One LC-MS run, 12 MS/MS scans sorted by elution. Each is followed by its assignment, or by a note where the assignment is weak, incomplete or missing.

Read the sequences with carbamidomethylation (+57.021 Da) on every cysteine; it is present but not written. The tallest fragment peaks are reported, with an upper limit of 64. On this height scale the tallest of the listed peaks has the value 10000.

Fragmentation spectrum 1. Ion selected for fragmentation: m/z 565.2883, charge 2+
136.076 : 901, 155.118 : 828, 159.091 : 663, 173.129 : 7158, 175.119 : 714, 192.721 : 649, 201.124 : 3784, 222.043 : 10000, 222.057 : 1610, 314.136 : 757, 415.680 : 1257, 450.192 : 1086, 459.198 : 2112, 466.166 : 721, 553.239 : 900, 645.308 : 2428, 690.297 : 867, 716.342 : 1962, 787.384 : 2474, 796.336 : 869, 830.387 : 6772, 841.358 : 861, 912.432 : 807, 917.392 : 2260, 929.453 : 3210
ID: SLVNANQNNR, probable, 95%
Annotated peaks: 173.129 [a2], 175.119 [y1], 201.124 [b2], 645.308 [y5], 716.342 [y6], 830.387 [y7], 912.432 [y8-17], 929.453 [y8]

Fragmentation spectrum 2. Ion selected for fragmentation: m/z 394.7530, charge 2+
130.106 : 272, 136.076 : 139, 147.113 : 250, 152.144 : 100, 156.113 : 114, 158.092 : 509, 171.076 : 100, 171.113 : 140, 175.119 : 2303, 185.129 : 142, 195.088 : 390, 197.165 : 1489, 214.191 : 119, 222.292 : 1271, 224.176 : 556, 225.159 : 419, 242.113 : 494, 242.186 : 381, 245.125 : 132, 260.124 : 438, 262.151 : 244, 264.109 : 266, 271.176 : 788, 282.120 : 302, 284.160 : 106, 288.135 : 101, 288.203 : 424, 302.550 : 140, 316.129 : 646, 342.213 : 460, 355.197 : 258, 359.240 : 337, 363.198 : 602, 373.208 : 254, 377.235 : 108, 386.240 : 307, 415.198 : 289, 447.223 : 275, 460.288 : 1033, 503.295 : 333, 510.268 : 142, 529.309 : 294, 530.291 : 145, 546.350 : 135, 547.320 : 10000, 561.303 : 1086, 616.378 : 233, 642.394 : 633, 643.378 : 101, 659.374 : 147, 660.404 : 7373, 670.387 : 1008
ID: KLSTALR, secure, 98%
Annotated peaks: 158.092 [y1-17], 175.119 [y1], 185.129 [internal-AL], 214.191 [a2], 224.176 [b2-18], 225.159 [b2-17], 242.113 [internal-STA-18], 242.186 [b2], 260.124 [internal-STA], 271.176 [y2-17], 288.203 [y2], 342.213 [y3-17], 359.240 [y3], 373.208 [internal-LSTA], 386.240 [prec-17(2+)], 460.288 [y4], 529.309 [y5-18], 530.291 [y5-17], 547.320 [y5], 642.394 [y6-18], 643.378 [y6-17], 660.404 [y6]

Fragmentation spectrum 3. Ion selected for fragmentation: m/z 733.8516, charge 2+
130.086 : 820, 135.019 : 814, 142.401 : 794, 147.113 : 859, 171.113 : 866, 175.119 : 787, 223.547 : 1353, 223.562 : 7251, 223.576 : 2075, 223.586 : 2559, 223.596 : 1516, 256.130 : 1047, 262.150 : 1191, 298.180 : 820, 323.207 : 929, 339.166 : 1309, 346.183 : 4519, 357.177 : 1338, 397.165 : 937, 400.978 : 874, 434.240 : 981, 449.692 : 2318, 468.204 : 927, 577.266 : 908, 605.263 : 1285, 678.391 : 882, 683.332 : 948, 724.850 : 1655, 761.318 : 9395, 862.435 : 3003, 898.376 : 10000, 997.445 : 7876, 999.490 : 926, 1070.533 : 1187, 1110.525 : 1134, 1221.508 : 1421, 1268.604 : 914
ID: TPGTIVHGNEDGNR, secure, 99%
Annotated peaks: 171.113 [a2], 175.119 [y1], 256.130 [b3], 339.166 [b4-18], 346.183 [y3], 357.177 [b4], 449.692 [y8(2+)], 683.332 [y13(2+)], 724.850 [prec-18(2+)], 761.318 [y7], 898.376 [y8], 997.445 [y9], 1110.525 [y10], 1268.604 [y12]

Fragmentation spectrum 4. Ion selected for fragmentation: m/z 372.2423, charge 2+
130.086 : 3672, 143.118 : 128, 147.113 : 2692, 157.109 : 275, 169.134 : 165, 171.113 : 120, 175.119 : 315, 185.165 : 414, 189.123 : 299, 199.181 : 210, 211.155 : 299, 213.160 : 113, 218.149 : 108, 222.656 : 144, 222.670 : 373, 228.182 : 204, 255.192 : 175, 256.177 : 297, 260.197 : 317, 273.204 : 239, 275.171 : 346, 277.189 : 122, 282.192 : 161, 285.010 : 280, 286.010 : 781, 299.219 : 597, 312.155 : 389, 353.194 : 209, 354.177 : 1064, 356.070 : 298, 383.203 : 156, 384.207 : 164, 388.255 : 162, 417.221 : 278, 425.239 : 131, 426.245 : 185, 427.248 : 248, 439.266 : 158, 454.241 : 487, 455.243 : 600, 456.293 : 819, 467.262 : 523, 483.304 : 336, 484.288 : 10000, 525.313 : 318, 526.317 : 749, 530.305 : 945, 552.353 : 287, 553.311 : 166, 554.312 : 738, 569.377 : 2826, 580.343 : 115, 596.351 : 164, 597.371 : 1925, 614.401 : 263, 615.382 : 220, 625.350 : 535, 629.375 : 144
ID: no confident match

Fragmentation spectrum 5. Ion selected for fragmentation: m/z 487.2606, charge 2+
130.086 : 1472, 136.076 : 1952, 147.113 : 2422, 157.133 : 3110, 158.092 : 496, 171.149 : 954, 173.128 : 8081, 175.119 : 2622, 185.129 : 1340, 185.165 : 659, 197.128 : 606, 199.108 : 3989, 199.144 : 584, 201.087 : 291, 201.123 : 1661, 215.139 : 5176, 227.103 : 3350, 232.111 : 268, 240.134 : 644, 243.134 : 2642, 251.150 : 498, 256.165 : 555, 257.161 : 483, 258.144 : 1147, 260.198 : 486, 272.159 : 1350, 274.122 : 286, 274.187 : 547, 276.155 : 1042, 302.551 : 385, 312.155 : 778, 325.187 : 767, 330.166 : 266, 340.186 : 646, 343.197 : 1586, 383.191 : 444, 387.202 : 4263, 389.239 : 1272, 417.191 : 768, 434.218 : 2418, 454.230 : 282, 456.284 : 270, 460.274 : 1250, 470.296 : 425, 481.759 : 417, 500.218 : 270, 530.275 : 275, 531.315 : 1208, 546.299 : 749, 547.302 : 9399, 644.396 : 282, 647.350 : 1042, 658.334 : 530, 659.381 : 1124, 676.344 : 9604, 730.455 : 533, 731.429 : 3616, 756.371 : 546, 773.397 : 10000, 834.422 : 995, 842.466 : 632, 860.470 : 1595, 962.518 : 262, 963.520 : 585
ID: SIPEICVR, secure, 98%
Annotated peaks: 158.092 [y1-17], 173.128 [a2], 175.119 [y1], 199.108 [internal-PE-28], 201.123 [b2], 215.139 [internal-EI-28], 227.103 [internal-PE], 243.134 [internal-EI], 257.161 [y2-17], 274.122 [internal-IC], 274.187 [y2], 330.166 [y5-17(2+)], 340.186 [internal-IPE], 387.202 [y6(2+)], 417.191 [y3-17], 434.218 [y3], 500.218 [internal-PEIC], 530.275 [y4-17], 547.302 [y4], 658.334 [y5-18], 676.344 [y5], 756.371 [y6-17], 773.397 [y6]

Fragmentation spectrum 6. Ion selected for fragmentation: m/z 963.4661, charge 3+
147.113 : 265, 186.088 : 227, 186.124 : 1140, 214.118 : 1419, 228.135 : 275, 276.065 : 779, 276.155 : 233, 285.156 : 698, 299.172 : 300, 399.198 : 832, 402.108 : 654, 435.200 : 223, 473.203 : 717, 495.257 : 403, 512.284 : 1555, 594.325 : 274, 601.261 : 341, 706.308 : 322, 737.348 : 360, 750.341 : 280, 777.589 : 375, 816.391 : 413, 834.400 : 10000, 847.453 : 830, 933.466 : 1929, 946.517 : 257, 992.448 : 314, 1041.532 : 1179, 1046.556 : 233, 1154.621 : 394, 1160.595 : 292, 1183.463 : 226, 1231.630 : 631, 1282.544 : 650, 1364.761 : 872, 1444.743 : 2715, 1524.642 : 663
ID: DCGSLPAHESEVNQPIIGHSTINGVEK, probable, 90%
Annotated peaks: 147.113 [y1], 276.065 [b2], 276.155 [y2], 285.156 [internal-ING], 402.108 [b4-18], 435.200 [internal-PAHE], 847.453 [y8], 1041.532 [y10], 1154.621 [y11], 1183.463 [b11], 1282.544 [b12], 1364.761 [y13], 1524.642 [b14]

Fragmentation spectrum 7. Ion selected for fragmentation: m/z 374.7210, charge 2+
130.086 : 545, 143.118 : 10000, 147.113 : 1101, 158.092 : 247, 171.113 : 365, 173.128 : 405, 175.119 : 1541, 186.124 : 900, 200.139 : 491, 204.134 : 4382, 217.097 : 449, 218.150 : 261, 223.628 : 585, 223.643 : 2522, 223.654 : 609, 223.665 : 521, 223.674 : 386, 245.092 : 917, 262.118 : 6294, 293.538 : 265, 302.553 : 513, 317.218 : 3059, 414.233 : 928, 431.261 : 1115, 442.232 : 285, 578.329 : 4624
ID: GIFNIGK, probable, 90%
Annotated peaks: 130.086 [y1-17], 143.118 [a2], 147.113 [y1], 171.113 [b2], 186.124 [y2-18], 204.134 [y2], 262.118 [internal-FN], 317.218 [y3], 414.233 [y4-17], 431.261 [y4], 578.329 [y5]

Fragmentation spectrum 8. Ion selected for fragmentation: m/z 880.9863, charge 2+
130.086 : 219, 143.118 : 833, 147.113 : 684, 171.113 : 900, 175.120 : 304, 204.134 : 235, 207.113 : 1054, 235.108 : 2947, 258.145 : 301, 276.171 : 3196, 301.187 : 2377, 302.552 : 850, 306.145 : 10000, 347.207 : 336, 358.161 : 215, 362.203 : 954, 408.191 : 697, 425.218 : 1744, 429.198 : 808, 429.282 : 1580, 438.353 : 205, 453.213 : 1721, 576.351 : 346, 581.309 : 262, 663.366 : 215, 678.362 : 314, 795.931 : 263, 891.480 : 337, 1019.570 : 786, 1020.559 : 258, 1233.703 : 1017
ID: AVEEVTLKDITSISQK, secure, 99%
Annotated peaks: 130.086 [y1-17], 143.118 [a2], 147.113 [y1], 171.113 [b2], 258.145 [y2-17], 358.161 [internal-VEE], 362.203 [y3], 429.198 [b4], 663.366 [y6], 795.931 [y14(2+)], 891.480 [y8], 1019.570 [y9], 1233.703 [y11]

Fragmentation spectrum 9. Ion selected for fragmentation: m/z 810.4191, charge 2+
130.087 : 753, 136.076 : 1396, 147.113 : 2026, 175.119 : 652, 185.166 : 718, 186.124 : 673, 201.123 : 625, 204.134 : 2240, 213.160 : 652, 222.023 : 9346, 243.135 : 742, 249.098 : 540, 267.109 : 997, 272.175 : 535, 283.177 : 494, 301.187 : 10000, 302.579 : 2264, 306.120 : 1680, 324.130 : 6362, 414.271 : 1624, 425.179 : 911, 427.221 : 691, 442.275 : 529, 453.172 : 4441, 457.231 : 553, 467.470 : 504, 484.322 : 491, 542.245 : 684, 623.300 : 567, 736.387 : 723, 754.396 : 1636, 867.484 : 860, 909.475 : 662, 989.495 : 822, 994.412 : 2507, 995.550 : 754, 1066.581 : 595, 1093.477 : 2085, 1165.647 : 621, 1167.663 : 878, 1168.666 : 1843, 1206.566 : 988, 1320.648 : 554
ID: no reliable match

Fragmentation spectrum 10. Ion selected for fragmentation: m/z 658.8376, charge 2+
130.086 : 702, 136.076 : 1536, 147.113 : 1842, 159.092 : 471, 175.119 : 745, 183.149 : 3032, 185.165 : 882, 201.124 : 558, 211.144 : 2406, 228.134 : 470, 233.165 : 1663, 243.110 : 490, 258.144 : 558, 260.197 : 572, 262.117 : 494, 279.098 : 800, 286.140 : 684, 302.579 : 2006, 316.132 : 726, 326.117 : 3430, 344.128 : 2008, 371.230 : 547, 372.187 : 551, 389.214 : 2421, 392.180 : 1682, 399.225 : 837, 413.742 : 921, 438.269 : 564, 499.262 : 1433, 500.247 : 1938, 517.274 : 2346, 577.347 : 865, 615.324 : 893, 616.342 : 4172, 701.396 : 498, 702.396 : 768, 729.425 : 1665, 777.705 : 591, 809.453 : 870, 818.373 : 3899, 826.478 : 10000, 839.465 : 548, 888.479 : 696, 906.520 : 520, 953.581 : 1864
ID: unknown

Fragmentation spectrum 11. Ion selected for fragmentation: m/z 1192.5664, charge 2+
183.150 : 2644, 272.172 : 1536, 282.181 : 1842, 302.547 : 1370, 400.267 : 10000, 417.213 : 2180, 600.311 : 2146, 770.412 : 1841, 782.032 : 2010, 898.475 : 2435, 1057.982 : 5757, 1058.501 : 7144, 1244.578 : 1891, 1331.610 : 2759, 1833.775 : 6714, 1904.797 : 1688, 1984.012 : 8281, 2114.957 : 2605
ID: none found

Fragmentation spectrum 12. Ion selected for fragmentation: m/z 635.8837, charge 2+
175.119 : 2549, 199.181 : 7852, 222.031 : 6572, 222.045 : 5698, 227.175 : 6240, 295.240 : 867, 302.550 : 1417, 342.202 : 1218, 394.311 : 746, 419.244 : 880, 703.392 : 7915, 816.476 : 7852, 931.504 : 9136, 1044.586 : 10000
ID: LLLDLGNLMIR, probable, 95%
Annotated peaks: 175.119 [y1], 199.181 [a2], 227.175 [b2], 342.202 [internal-LLD], 419.244 [y3], 703.392 [y6], 816.476 [y7], 931.504 [y8], 1044.586 [y9]

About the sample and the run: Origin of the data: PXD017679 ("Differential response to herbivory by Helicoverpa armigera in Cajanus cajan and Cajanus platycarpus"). The analysed material came from Cajanus cajan. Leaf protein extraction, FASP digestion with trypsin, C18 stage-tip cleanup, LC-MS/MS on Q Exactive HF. Sample details: material: leaf. Digested with trypsin. MS used: Q Exactive HF.